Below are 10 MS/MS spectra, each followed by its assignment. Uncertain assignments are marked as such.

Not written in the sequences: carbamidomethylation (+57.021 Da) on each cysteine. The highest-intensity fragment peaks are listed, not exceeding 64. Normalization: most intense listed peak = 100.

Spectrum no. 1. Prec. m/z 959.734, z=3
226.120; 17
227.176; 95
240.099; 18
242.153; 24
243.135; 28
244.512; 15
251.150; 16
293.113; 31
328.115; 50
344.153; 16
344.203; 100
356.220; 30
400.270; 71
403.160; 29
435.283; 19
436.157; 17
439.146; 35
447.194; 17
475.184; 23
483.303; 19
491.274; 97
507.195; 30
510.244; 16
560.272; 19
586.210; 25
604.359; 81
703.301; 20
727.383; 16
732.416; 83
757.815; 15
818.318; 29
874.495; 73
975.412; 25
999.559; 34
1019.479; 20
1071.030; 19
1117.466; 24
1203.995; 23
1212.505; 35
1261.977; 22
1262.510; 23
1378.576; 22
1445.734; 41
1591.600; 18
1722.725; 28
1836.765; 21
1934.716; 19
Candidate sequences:
1. ILEPDDFLDDLDDEDYEEDT[Phospho]PKR [90%]
Mods: phosphorylation on T20; Matched intensity: 35%; Source protein: Zinc finger protein ubi-d4 (DPF2, Q92785); Residues: 157-179; Measured neutral mass: 2876.180 Da
Marked peaks: 227.176 -> b2 | 242.153 -> y4-98(2+) | 328.115 -> internal PDD | 356.220 -> b3 | 400.270 -> y3 | 475.184 -> internal PDDF | 483.303 -> y4-98 | 510.244 -> y8-98(2+) | 703.301 -> internal PDDFLD | 727.383 -> y6-98 | 975.412 -> y16-98(2+) | 1019.479 -> y8-98 | 1117.466 -> y8 | 1212.505 -> y20-98(2+) | 1378.576 -> y11-98 | 1591.600 -> y12 | 1836.765 -> y15-98 | 1934.716 -> y15

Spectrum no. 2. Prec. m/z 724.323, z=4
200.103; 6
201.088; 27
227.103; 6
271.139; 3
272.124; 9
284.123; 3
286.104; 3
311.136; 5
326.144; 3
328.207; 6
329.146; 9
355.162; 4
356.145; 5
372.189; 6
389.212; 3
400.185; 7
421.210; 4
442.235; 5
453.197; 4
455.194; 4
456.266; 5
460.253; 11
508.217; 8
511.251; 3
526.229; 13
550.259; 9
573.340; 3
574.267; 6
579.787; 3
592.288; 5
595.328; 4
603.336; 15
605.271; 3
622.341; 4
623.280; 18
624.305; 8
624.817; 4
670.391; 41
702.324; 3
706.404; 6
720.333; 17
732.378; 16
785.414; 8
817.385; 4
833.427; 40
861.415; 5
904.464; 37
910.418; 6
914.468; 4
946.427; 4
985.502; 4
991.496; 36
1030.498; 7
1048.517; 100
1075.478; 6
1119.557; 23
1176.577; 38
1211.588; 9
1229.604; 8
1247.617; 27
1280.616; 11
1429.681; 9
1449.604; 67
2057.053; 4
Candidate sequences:
1. SEHTAPPPEEPTDKS[Phospho]PEAEDPLGVER [85%]
2. SEHTAPPPEEPT[Phospho]DKSPEAEDPLGVER [10%]
Same sequence; the site is what is uncertain.
Mods: phosphorylation on S15; Matched intensity: 27%; Source protein: Zinc finger protein 512B (ZNF512B, Q96KM6); Residues: 651-676; Measured neutral mass: 2893.263 Da
Marked peaks, taking the likeliest candidate: 326.144 -> a3 | 356.145 -> internal PEE | 400.185 -> b8-18(2+) | 421.210 -> internal PPPE | 442.235 -> y4-18 | 453.197 -> internal PPEE | 455.194 -> b4 | 460.253 -> y4 | 508.217 -> b5-18 | 526.229 -> b5 | 573.340 -> y5 | 605.271 -> b6-18 | 623.280 -> b6 | 670.391 -> y6 | 702.324 -> b7-18 | 720.333 -> b7 | 785.414 -> y7 | 817.385 -> b8 | 861.415 -> y16-98(2+) | 910.418 -> y16(2+) | 914.468 -> y8 | 946.427 -> b9 | 985.502 -> y9 | 1075.478 -> b10 | 1211.588 -> y11 | 1280.616 -> y12-98

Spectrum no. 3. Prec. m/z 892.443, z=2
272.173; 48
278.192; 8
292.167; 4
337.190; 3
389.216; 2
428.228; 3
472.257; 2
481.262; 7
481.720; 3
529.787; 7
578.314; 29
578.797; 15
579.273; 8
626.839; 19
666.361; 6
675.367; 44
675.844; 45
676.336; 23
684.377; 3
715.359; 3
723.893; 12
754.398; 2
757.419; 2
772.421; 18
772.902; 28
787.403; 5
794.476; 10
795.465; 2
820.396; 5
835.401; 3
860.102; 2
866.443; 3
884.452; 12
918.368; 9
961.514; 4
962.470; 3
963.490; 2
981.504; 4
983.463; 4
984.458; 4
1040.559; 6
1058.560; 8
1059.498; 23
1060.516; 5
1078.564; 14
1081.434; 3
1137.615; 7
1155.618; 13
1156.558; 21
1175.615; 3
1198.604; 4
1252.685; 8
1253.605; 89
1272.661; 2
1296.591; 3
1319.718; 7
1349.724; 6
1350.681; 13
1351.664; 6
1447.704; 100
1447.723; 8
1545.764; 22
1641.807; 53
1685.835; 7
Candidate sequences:
1. AAPPPPPPPPPLESS[Phospho]PR [95%]
2. AAPPPPPPPPPLES[Phospho]SPR [5%]
Same sequence; the site is what is uncertain.
Mods: phosphorylation on S15; Matched intensity: 63%; Source protein: E3 ubiquitin-protein ligase UBR4 (UBR4, Q5T4S7); Residues: 606-622; Measured neutral mass: 1782.871 Da
Marked peaks, taking the likeliest candidate: 272.173 -> y2 | 292.167 -> internal PPP | 337.190 -> b4 | 428.228 -> y4-98 | 481.262 -> y9-98(2+) | 481.720 -> y8(2+) | 529.787 -> y10-98(2+) | 578.314 -> y11-98(2+) | 626.839 -> y12-98(2+) | 675.367 -> y13-98(2+) | 715.359 -> y13-18(2+) | 723.893 -> y14-98(2+) | 772.421 -> y15-98(2+) | 961.514 -> y9-98 | 1058.560 -> y10-98 | 1059.498 -> y9 | 1155.618 -> y11-98 | 1156.558 -> y10 | 1252.685 -> y12-98 | 1253.605 -> y11 | 1349.724 -> y13-98 | 1350.681 -> y12 | 1447.704 -> y13 | 1641.807 -> y15

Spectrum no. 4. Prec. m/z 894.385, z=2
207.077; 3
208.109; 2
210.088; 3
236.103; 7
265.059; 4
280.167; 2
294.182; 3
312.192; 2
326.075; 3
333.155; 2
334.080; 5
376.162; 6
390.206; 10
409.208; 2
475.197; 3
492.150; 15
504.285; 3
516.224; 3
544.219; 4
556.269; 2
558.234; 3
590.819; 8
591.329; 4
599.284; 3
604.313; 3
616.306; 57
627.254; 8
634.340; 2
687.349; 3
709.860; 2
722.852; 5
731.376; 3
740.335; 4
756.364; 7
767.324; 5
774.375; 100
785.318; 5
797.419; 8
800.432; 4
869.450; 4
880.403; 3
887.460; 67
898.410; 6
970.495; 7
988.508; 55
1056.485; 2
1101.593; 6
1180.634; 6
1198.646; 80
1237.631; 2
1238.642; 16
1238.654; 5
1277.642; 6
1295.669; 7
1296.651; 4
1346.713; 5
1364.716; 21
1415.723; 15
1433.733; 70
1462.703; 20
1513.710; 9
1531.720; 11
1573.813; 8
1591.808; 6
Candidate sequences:
1. ASS[Phospho]PS[Phospho]PLTIGTPESQR [85%]
2. AS[Phospho]SPS[Phospho]PLTIGTPESQR [15%]
Same sequence; the site is what is uncertain.
Mods: phosphorylation on S3 and phosphorylation on S5; Matched intensity: 65%; Source protein: mRNA-decapping enzyme 1A (DCP1A, Q9NPI6); Residues: 521-536; Measured neutral mass: 1786.755 Da
Marked peaks, taking the likeliest candidate: 265.059 -> internal S[Phospho]P | 294.182 -> internal PLT-18 | 312.192 -> internal PLT | 326.075 -> b3 | 390.206 -> y3 | 475.197 -> internal PS[Phospho]PL | 492.150 -> b5-98 | 590.819 -> y11-18(2+) | 599.284 -> y5-17 | 616.306 -> y5 | 634.340 -> y12-98(2+) | 722.852 -> y13-18(2+) | 756.364 -> y7-18 | 774.375 -> y7 | 869.450 -> y8-18 | 887.460 -> y8 | 970.495 -> y9-18 | 988.508 -> y9 | 1101.593 -> y10 | 1180.634 -> y11-18 | 1198.646 -> y11 | 1364.716 -> y13-98 | 1462.703 -> y13 | 1531.720 -> y14-98

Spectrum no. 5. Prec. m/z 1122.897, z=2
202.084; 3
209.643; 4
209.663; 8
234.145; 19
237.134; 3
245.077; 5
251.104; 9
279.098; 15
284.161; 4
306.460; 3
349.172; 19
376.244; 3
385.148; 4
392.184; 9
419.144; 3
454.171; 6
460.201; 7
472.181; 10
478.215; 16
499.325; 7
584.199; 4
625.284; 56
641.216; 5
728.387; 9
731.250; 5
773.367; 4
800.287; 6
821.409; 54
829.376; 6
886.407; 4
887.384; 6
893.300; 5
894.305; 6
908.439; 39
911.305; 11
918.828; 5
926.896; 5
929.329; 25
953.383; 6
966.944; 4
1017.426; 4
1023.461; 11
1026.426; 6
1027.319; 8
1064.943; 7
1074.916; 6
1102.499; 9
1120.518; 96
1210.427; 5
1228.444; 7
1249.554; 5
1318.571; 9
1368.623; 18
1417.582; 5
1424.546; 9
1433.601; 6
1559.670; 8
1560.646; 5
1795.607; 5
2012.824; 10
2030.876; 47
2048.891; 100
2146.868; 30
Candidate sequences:
1. GSGS[Phospho]GGSGSDS[Phospho]EPDSPVFEDSK [50%]
2. GSGSGGS[Phospho]GSDS[Phospho]EPDSPVFEDSK [20%]
3. GS[Phospho]GSGGSGSDS[Phospho]EPDSPVFEDSK [10%]
4. GSGSGGSGS[Phospho]DS[Phospho]EPDSPVFEDSK [10%]
Same sequence; the site is what is uncertain.
Source protein: Sterol regulatory element-binding protein 1 (SREBF1, P36956); Residues: 447-468; Measured neutral mass: 2243.779 Da
Marked peaks, taking the likeliest candidate: 202.084 -> b3 | 234.145 -> y2 | 245.077 -> internal ED | 284.161 -> internal SPV | 349.172 -> y3 | 385.148 -> b6-98 | 460.201 -> y4-18 | 472.181 -> b7-98 | 478.215 -> y4 | 625.284 -> y5 | 821.409 -> y7 | 908.439 -> y8 | 1023.461 -> y9 | 1102.499 -> y10-18 | 1120.518 -> y10 | 1249.554 -> y11 | 1318.571 -> y12-98 | 1433.601 -> y13-98

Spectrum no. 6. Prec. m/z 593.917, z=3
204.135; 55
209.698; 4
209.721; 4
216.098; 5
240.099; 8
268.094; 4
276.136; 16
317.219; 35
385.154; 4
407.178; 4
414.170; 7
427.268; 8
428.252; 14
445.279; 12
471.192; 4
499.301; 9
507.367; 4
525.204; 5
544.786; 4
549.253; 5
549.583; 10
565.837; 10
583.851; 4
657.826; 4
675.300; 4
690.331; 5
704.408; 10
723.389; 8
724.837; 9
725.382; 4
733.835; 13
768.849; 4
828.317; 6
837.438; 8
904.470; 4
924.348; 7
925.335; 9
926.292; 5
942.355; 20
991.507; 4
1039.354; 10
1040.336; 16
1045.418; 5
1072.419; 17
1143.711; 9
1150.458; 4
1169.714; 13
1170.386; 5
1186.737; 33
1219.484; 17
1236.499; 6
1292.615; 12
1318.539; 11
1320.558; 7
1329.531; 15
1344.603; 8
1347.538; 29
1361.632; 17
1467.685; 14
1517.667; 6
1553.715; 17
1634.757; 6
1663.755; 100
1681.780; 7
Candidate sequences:
1. QSSSS[Phospho]RDDNMFQIGK [55%]
2. QSSS[Phospho]SRDDNMFQIGK [35%]
3. QSS[Phospho]SSRDDNMFQIGK [5%]
Same sequence; the site is what is uncertain.
Source protein: Activated RNA polymerase II transcriptional coactivator p15 (SUB1, P53999); Residues: 54-68; Measured neutral mass: 1778.729 Da
Marked peaks, taking the likeliest candidate: 204.135 -> y2 | 216.098 -> b2 | 317.219 -> y3 | 407.178 -> internal MFQ | 427.268 -> y4-18 | 428.252 -> y4-17 | 445.279 -> y4 | 690.331 -> y12-98(2+) | 723.389 -> y6 | 733.835 -> y13-98(2+) | 837.438 -> y7 | 926.292 -> b8-17 | 1039.354 -> b9-18 | 1040.336 -> b9-17 | 1170.386 -> b10-18 | 1292.615 -> y11-98 | 1553.715 -> y14-98

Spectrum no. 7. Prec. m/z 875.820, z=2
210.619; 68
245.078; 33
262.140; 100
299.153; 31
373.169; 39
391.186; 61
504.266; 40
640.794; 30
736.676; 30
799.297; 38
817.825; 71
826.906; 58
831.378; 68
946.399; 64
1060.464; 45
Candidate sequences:
1. QSFDDNDS[Phospho]EELEDK [90%]
Mods: phosphorylation on S8; Matched intensity: 58%; Source protein: Eukaryotic translation initiation factor 5B (EIF5B, O60841); Residues: 106-119; Measured neutral mass: 1749.625 Da
Marked peaks: 245.078 -> internal ED | 262.140 -> y2 | 373.169 -> y3-18 | 391.186 -> y3 | 504.266 -> y4 | 831.378 -> y7-98 | 946.399 -> y8-98 | 1060.464 -> y9-98

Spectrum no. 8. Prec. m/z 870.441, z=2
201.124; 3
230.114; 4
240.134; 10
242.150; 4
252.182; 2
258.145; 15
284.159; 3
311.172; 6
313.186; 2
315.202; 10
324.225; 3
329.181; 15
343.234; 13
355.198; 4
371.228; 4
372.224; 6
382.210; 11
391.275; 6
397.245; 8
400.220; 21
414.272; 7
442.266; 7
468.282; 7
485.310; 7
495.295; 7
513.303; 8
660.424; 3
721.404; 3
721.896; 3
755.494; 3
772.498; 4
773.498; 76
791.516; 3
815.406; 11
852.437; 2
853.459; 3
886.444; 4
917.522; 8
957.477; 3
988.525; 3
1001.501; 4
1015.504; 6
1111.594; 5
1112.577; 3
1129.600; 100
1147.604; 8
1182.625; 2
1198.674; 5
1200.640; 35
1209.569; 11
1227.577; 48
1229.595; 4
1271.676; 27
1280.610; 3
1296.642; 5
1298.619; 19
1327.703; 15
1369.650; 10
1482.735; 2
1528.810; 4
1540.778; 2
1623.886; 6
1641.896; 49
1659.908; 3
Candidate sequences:
1. LSGLAAPDYTRLS[Phospho]PAK [90%]
2. LSGLAAPDYT[Phospho]RLSPAK [10%]
Same sequence; the site is what is uncertain.
Mods: phosphorylation on S13; Matched intensity: 58%; Source protein: Histone-lysine N-methyltransferase, H3 lysine-79 specific (DOT1L, Q8TEK3); Residues: 763-778; Measured neutral mass: 1738.867 Da
Marked peaks, taking the likeliest candidate: 201.124 -> b2 | 240.134 -> b3-18 | 242.150 -> internal GLA | 258.145 -> b3 | 313.186 -> internal GLAA | 315.202 -> y3 | 329.181 -> internal SGLA | 343.234 -> a4 | 371.228 -> b4 | 414.272 -> a5 | 442.266 -> b5 | 485.310 -> a6 | 495.295 -> b6-18 | 513.303 -> b6 | 852.437 -> y7 | 917.522 -> y8-98 | 1015.504 -> y8 | 1129.600 -> y10-98 | 1200.640 -> y11-98 | 1209.569 -> y10-18 | 1227.577 -> y10 | 1271.676 -> y12-98 | 1280.610 -> y11-18 | 1298.619 -> y11 | 1327.703 -> b13-98 | 1369.650 -> y12 | 1482.735 -> y13 | 1528.810 -> y15-98

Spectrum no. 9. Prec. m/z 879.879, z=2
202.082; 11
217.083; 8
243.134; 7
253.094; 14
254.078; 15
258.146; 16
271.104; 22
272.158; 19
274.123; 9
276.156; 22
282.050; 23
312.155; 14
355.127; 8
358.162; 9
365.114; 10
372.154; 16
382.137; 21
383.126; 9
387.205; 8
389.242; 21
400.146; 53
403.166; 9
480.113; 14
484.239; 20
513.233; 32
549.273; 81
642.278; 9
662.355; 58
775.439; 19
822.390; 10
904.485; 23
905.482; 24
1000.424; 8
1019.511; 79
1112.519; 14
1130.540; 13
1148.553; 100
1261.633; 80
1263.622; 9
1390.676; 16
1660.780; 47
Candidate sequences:
1. S[Phospho]NSELEDEILCLEK [80%]
2. SNS[Phospho]ELEDEILCLEK [15%]
Same sequence; the site is what is uncertain.
Measured neutral mass: 1757.743 Da
Marked peaks, taking the likeliest candidate: 202.082 -> internal NS | 217.083 -> internal SE | 243.134 -> internal EL | 258.146 -> y2-18 | 271.104 -> b3-98 | 274.123 -> internal LC | 276.156 -> y2 | 282.050 -> b2 | 358.162 -> internal LED | 387.205 -> internal ILC | 389.242 -> y3 | 400.146 -> b4-98 | 403.166 -> internal CLE | 480.113 -> b4-18 | 513.233 -> b5-98 | 549.273 -> y4 | 642.278 -> b6-98 | 662.355 -> y5 | 775.439 -> y6 | 904.485 -> y7 | 905.482 -> y7 isotope | 1019.511 -> y8 | 1112.519 -> b10-98 | 1130.540 -> y9-18 | 1148.553 -> y9 | 1261.633 -> y10 | 1390.676 -> y11

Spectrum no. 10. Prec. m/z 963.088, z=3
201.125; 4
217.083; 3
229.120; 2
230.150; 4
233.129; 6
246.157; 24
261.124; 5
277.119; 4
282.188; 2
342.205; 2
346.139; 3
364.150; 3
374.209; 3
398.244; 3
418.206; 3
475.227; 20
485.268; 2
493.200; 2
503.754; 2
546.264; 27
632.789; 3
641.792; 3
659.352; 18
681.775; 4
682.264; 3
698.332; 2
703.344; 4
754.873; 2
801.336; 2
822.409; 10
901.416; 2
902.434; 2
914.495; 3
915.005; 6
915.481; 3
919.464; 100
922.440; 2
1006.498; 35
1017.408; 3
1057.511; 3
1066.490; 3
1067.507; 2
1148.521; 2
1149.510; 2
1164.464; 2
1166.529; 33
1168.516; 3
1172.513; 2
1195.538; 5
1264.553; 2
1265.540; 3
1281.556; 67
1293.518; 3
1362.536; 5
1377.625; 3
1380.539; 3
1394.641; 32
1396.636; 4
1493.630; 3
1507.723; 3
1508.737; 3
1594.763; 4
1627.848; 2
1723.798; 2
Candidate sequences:
1. TKS[Phospho]VSSMSEFESLLDCSPYLAGGDAR [45%]
2. TKSVS[Phospho]SMSEFESLLDCSPYLAGGDAR [35%]
3. TKSVSS[Phospho]MSEFESLLDCSPYLAGGDAR [15%]
Same sequence; the site is what is uncertain.
Source protein: Microtubule cross-linking factor 2 (MTCL2, O94964); Residues: 1162-1187; Measured neutral mass: 2886.242 Da
Marked peaks, taking the likeliest candidate: 201.125 -> internal SL | 217.083 -> internal SE | 229.120 -> internal LD | 230.150 -> b2 | 233.129 -> internal PY-28 | 246.157 -> y2 | 261.124 -> internal PY | 277.119 -> internal EF | 342.205 -> internal LLD | 346.139 -> internal SEF-18 | 364.150 -> internal SEF | 374.209 -> internal PYL | 398.244 -> b4-98 | 418.206 -> y4 | 475.227 -> y5 | 485.268 -> b5-98 | 503.754 -> y10(2+) | 546.264 -> y6 | 641.792 -> b12-98(2+) | 659.352 -> y7 | 681.775 -> b12-18(2+) | 682.264 -> b12-17(2+) | 698.332 -> b13-98(2+) | 703.344 -> b7-98 | 754.873 -> b14-98(2+) | 822.409 -> y8 | 902.434 -> y9-17 | 919.464 -> y9 | 1006.498 -> y10 | 1017.408 -> b9 | 1066.490 -> b10-98 | 1148.521 -> y11-18 | 1149.510 -> y11-17 | 1164.464 -> b10 | 1166.529 -> y11 | 1195.538 -> b11-98 | 1281.556 -> y12 | 1293.518 -> b11 | 1362.536 -> b12-18 | 1377.625 -> y13-17 | 1380.539 -> b12 | 1394.641 -> y13 | 1493.630 -> b13 | 1507.723 -> y14 | 1508.737 -> b14-98 | 1594.763 -> y15 | 1723.798 -> y16

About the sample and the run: In terms of species, the sample is from Homo sapiens. Digested with trypsin. Tandem mass spectra were obtained on Q Exactive HF-X. Where isotope peaks gave a fragment's charge, it was converted to its singly charged m/z.